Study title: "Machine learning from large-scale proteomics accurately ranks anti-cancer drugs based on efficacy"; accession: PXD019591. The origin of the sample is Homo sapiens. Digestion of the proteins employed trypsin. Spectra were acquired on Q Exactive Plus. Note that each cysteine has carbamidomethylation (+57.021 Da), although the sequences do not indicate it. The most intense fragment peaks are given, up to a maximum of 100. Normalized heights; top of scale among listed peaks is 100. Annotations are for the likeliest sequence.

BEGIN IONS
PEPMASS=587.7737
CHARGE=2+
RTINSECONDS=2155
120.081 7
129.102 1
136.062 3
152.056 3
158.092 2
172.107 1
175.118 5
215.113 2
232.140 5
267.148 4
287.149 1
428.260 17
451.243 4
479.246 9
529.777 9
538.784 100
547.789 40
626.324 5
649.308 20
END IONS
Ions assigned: 175.12 = y1 | 232.14 = y2 | 428.26 = y4 | 451.24 = b3 | 158.09 = y1-NH3 | 215.11 = y2-NH3 | 626.32 = y6-H3PO4 | 649.31 = b5-H3PO4 | 267.15 = a2 | 538.78 = p-H3PO4++ | 120.08 = F immonium
Interpretation: FFRES[Phospho]PVGR, confident, 99%
Mods: phosphorylation on S5
Theoretical neutral mass: 1173.5332 Da
Precursor mass error: -0.3 ppm
Matched intensity: 71%
Bond coverage: 4 of 8
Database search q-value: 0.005
Protein match: Periphilin-1 (PPHLN1, Q8NEY8)
Location: 129-137
Stretches of unproven order: F1-R3, E4-S5, P6-V7